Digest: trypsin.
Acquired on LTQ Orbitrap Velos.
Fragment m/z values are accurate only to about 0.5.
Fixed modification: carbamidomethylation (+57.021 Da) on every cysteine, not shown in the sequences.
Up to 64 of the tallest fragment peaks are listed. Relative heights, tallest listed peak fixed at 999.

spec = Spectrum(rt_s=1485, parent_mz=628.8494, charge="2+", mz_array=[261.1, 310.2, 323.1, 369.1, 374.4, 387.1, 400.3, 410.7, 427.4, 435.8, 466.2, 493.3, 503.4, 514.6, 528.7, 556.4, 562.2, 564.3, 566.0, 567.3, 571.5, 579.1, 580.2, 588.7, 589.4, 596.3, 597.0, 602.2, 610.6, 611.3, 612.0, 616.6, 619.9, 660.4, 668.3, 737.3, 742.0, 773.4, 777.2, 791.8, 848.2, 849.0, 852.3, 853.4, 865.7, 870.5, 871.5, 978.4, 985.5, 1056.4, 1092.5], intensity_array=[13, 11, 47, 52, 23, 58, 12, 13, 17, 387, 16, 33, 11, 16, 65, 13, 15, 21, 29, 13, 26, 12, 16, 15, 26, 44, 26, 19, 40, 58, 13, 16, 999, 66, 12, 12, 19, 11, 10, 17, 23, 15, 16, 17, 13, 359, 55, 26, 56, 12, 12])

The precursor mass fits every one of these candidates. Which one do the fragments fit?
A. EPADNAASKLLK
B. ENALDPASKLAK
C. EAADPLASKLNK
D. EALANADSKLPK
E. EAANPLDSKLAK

Which one? C, EAADPLASKLNK.

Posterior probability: 99%
Matched peaks:
m/z 369.1: b4-H2O
m/z 374.4: y3
m/z 387.1: b4
m/z 435.8: y8^2
m/z 493.3: y9^2
m/z 528.7: y10^2
m/z 564.3: y11^2
m/z 589.4: y5
m/z 619.9: precursor-H2O^2
m/z 660.4: y6
m/z 870.5: y8
m/z 871.5: y8 13C
m/z 978.4: b10-H2O
m/z 985.5: y9